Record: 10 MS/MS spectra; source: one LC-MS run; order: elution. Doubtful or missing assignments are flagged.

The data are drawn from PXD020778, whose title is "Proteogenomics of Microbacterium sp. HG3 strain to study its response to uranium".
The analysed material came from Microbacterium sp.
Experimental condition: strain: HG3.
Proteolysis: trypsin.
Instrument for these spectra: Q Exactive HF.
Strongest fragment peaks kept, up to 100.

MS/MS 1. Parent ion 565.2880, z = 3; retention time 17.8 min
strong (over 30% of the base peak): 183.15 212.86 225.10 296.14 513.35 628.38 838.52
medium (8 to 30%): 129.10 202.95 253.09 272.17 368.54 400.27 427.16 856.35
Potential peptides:
1. SSHDPSSSAPIDIKPR, very likely, 90%
Assigned peaks: {"225.10": "int. SH", "253.09": "int. HD", "272.17": "y2", "400.27": "y3", "427.16": "b4", "513.35": "y4", "628.38": "y5", "838.52": "y7", "856.35": "b9"}

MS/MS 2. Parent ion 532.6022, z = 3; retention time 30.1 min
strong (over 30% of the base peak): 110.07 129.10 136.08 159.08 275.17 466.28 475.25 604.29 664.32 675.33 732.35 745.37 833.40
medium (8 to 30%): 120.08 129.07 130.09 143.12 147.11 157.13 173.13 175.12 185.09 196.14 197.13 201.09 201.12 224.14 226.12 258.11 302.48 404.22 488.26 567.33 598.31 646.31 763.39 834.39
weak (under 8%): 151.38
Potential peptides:
1. DKVASYVTGAEAEGAK, near certain, 99%
Assigned peaks: {"129.07": "int. GA", "129.10": "y1-18", "130.09": "y1-17", "136.08": "imm. Y", "147.11": "y1", "159.08": "int. AS", "201.09": "int. AE", "201.12": "y2-17", "226.12": "b2-18", "258.11": "int. GAE", "275.17": "y3", "404.22": "y4", "475.25": "y5", "604.29": "y6", "646.31": "b6-18", "664.32": "b6", "675.33": "y7", "732.35": "y8", "763.39": "b7", "833.40": "y9"}

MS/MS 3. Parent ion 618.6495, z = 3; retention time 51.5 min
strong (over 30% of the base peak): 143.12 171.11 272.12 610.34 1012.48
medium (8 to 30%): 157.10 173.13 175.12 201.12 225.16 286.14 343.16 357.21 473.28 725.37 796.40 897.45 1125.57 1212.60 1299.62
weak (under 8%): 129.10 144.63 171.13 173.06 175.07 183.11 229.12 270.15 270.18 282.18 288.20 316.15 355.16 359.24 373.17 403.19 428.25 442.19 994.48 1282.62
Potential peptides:
1. VAVGDISSLDTADHNAIR, near certain, 99%
Assigned peaks: {"129.10": "int. VG-28", "143.12": "a2", "157.10": "int. VG", "171.11": "b2", "173.06": "int. GD", "173.13": "int. IS-28", "175.07": "int. SS", "175.12": "y1", "183.11": "int. IS-18", "201.12": "int. IS", "229.12": "int. DI", "270.18": "b3", "272.12": "int. VGD", "286.14": "int. GDI", "288.20": "y2", "316.15": "int. DIS", "343.16": "int. AVGD", "359.24": "y3", "373.17": "int. GDIS", "473.28": "y4", "610.34": "y5", "725.37": "y6", "796.40": "y7", "897.45": "y8", "1012.48": "y9", "1125.57": "y10", "1212.60": "y11", "1299.62": "y12"}

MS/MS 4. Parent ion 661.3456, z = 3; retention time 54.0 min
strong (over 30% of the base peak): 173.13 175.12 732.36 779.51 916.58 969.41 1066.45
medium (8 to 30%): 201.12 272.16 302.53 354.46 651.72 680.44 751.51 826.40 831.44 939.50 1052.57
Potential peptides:
1. RPTVLLVHPGAEMFGSDR, very likely, 90%
Assigned peaks: {"173.13": "int. TV-28", "175.12": "y1", "201.12": "int. TV", "680.44": "b6", "751.51": "a7", "779.51": "b7", "916.58": "b8", "969.41": "y9", "1066.45": "y10"}

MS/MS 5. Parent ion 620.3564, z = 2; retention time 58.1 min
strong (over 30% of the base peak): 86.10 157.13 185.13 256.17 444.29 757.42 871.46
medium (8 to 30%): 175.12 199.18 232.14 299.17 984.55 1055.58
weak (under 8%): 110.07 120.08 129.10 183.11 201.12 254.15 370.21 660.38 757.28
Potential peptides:
1. AIALNPTDGIVR, near certain, 99%
Assigned peaks: {"86.10": "imm. L/I", "157.13": "a2", "175.12": "y1", "185.13": "b2", "256.17": "b3", "299.17": "int. ALN", "370.21": "y7-18^2", "444.29": "y4", "757.42": "y7", "871.46": "y8", "984.55": "y9", "1055.58": "y10"}

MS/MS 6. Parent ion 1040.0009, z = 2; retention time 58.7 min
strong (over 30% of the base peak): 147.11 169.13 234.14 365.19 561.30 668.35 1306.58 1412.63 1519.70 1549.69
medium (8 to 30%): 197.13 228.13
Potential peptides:
1. LNFGVHSEEYEVNPVMSK, very likely, 90%
Assigned peaks: {"147.11": "y1", "169.13": "int. PV-28", "197.13": "int. PV", "228.13": "b2", "234.14": "y2", "365.19": "y3", "561.30": "y5", "668.35": "b6"}

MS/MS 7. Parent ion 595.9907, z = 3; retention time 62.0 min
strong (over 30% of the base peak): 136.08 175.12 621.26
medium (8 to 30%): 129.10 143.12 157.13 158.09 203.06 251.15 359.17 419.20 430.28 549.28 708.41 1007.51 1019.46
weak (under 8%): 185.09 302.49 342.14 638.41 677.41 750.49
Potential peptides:
1. SDRFDPATEIRLPLR, very likely, 90%
Assigned peaks: {"158.09": "y1-17", "175.12": "y1", "203.06": "b2", "342.14": "b3-17", "359.17": "b3", "419.20": "int. DRF", "621.26": "b5", "750.49": "y6-17", "1019.46": "b9"}

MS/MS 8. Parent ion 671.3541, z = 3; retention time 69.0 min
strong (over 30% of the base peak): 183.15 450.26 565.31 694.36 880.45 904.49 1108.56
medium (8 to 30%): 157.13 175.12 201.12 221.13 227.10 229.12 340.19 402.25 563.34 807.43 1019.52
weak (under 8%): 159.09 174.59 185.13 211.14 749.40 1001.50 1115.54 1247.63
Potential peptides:
1. VRGHLMADIDPLEYVQR, near certain, 99%
Assigned peaks: {"175.12": "y1", "183.15": "int. PL-28", "201.12": "int. DI-28", "211.14": "int. PL", "229.12": "int. DI", "340.19": "int. PLE", "402.25": "y3", "450.26": "b4", "563.34": "b5", "565.31": "y4", "694.36": "y5", "807.43": "y6", "880.45": "b8", "904.49": "y7", "1001.50": "y8-18", "1019.52": "y8", "1108.56": "b10", "1247.63": "y10"}

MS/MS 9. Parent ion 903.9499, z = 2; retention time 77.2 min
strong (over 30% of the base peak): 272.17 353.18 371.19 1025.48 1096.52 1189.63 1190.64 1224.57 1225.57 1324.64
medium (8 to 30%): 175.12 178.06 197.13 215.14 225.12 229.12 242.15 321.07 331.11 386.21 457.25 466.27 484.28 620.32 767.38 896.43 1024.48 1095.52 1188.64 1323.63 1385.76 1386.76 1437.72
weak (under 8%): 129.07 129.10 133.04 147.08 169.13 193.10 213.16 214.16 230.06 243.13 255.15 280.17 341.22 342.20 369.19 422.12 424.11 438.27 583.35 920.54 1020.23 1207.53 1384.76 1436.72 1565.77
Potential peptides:
1. ELQLVEAQEFYANPR, very likely, 90%
Assigned peaks: {"175.12": "y1", "213.16": "int. LV", "214.16": "int. LQ-28", "215.14": "a2", "225.12": "b2-18", "229.12": "int. VE", "242.15": "int. LQ", "243.13": "b2", "255.15": "y2-17", "272.17": "y2", "341.22": "int. QLV", "342.20": "int. LVE", "353.18": "b3-18", "369.19": "y3-17", "371.19": "b3", "386.21": "y3", "457.25": "y4", "466.27": "b4-18", "484.28": "b4", "583.35": "b5", "620.32": "y5", "767.38": "y6", "896.43": "y7", "1024.48": "y8", "1095.52": "y9", "1207.53": "y10-17", "1224.57": "y10", "1323.63": "y11", "1436.72": "y12"}

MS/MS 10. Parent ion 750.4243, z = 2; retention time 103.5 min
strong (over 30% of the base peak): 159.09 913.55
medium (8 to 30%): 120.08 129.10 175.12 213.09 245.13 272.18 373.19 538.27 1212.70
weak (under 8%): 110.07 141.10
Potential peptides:
1. MGVWLPAATLTALR, toss-up, 60%
2. none of these, toss-up, 40%
Assigned peaks: {"159.09": "imm. W", "175.12": "y1", "913.55": "y9", "1212.70": "y11"}